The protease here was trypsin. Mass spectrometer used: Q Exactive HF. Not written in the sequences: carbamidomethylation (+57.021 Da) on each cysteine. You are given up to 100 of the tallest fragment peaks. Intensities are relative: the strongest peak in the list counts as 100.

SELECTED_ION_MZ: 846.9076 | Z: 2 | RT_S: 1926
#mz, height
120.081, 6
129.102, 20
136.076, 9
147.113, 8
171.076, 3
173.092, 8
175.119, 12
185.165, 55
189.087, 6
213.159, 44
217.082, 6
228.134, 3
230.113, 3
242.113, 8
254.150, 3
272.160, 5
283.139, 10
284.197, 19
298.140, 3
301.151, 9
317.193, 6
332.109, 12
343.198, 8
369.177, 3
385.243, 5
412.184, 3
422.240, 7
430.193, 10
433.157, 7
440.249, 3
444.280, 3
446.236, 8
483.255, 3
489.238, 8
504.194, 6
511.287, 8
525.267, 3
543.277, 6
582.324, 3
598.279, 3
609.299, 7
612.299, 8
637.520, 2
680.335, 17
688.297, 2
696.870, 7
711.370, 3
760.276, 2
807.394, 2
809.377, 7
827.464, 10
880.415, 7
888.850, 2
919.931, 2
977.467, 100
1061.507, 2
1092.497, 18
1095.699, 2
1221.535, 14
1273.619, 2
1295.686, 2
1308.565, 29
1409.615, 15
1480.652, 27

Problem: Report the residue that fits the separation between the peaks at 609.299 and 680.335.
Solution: Observed difference: 71.036. Matching residue: alanine (A). Residue mass: 71.037.

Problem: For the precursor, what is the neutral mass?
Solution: The m/z less the proton mass (1.00728), all multiplied by 2, is 1691.801 Da.

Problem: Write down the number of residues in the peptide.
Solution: Peptide length = 16 residues.

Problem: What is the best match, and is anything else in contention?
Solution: VIATSEDPAEAYEAAR (0.99)

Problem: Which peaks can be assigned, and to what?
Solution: 175.12 y1, 317.19 y3, 446.24 y4, 609.30 y5, 680.34 y6, 809.38 y7, 880.42 y8, 977.47 y9, 489.24 y9++, 1092.50 y10, 1221.54 y11, 1308.57 y12, 1409.62 y13, 1480.65 y14, 213.16 b2, 284.20 b3, 385.24 b4, 185.17 a2, 171.08 internal-TS-H2O, 173.09 internal-AT, 189.09 internal-TS, 217.08 internal-SE, 298.14 internal-PAE, 332.11 internal-SED, 369.18 internal-PAEA, 433.16 internal-TSED, 136.08 imm. Y

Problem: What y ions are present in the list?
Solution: y1, y3, y4, y5, y6, y7, y8, y9, y10, y11, y12, y13 and y14.

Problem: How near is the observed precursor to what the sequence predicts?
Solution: A theoretical m/z of 846.9074 puts the error at +0.2 ppm.

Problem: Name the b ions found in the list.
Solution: b2, b3 and b4.

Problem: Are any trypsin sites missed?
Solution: It has none.